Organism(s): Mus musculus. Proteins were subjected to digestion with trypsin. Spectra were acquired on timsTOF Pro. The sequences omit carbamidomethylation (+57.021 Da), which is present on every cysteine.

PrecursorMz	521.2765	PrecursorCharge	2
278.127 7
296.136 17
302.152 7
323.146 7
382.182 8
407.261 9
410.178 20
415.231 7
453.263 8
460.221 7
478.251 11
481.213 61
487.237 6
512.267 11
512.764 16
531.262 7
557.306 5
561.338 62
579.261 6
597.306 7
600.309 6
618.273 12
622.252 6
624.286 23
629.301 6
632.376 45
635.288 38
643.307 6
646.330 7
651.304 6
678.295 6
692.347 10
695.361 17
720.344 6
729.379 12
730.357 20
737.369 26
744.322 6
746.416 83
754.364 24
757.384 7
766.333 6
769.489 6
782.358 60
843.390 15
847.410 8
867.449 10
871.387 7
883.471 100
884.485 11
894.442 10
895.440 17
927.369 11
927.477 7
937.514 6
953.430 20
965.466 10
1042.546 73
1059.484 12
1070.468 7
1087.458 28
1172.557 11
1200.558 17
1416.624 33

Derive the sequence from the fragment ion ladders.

The neutral mass of the precursor (m/z 521.2765, 2+) is 1040.538 Da.

We read the y series from the C-terminus, starting from water plus a proton (19.018):
y(n) 407.261: +388.243 = an unread stretch
y(n) 561.338: +154.077 = a gap that fits G + P (order open)
y(n) 632.376: +71.038 = A
y(n) 746.416: +114.040 = N
y(n) 883.471: +137.055 = H
Taking the last y ion from MH+ leaves 158.07 = a gap that fits A + S, or G + T (order open)

b series, reading in from the N-terminus, initial value a proton (1.007):
b(n) 296.136: +295.129 = an unread stretch
b(n) 410.178: +114.042 = N
b(n) 481.213: +71.035 = A
b(n) 635.288: +154.075 = a gap that fits G + P (order open)
b(n) 782.358: +147.070 = F
b(n) 895.440: +113.082 = L/I
From the final b ion to the full peptide (MH+, water subtracted): 128.10 = K

What the steps support is [158.07]HNA[154.075]FLK; they leave the rest open. Each L may be isoleucine.

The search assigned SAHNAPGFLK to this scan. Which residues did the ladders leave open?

Gap 158.07 -> SA (158.069)
Gap 154.075 -> PG (154.074)
Calculated mass 1040.540 Da; observed 1040.538 Da.

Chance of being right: 0.99
Peaks accounted for: 407.26 (y3), 561.34 (y5), 632.38 (y6), 746.42 (y7), 883.47 (y8), 296.14 (b3), 410.18 (b4), 481.21 (b5), 635.29 (b7), 782.36 (b8), 895.44 (b9), 278.13 (b3-H2O), 382.18 (a4), 754.36 (a8), 867.45 (a9), 512.27 (prec-H2O++), 512.76 (prec-NH3++), 323.15 (int. AHN), 415.23 (int. PGFL)